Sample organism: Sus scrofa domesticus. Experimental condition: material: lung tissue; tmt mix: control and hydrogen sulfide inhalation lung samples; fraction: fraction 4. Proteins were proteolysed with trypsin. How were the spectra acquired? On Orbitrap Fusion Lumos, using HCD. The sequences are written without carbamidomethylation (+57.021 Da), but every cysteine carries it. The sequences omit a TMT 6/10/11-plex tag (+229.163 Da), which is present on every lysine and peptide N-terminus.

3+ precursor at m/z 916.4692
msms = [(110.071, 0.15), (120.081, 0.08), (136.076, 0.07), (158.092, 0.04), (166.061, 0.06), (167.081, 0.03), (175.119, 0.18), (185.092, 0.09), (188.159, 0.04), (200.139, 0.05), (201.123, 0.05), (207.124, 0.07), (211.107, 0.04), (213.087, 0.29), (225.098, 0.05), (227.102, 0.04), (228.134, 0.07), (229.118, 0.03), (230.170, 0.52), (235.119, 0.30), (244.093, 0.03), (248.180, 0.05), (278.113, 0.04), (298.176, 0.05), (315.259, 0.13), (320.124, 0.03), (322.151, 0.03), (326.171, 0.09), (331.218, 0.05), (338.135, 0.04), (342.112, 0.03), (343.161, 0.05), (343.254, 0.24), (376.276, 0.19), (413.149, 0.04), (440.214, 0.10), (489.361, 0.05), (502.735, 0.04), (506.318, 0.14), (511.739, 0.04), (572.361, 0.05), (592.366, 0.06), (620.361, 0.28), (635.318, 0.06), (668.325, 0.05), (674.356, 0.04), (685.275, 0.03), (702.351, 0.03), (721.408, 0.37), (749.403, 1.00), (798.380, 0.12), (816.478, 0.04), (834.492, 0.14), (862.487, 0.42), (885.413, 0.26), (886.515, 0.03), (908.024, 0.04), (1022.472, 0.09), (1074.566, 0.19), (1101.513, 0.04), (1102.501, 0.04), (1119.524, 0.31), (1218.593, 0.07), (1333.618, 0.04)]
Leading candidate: IYNEIPDINLDVPHSYSMLER - 0.99
PTMs: only the fixed ones
Chemical formula: C120[13C]4H192N29[15N]O38S
Monoisotopic mass: 2746.3839 Da
Error: +0.7 ppm
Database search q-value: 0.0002
Species: Sus scrofa
Precursor neutral mass: 2746.386 Da
Order not shown by the fragments: P6-D7, I8-L10, S17-E20
Ions assigned:
175.12	y1
635.32	y5
798.38	y6
885.41	y7
1022.47	y8
511.74	y8^2
1119.52	y9
1218.59	y10
1333.62	y11
343.25	b1
506.32	b2
620.36	b3
749.40	b4
862.49	b5
1074.57	b7
158.09	y1-NH3
502.74	y8-H2O^2
1101.51	y9-H2O
1102.50	y9-NH3
315.26	a1
592.37	a3
721.41	a4
834.49	a5
185.09	int. PD-CO
200.14	int. IN-CO
201.12	int. DI-CO
207.12	int. PH-CO
213.09	int. PD
225.10	int. HS
228.13	int. IN
229.12	int. DI
235.12	int. PH
244.09	int. NE
278.11	int. YN
320.12	int. SYS-H2O
322.15	int. PHS
326.17	int. IPD
338.14	int. SYS
343.16	int. DIN
440.21	int. PDIN
668.33	int. PDINLD
110.07	Imm-H
136.08	Imm-Y
230.17	cleaved tag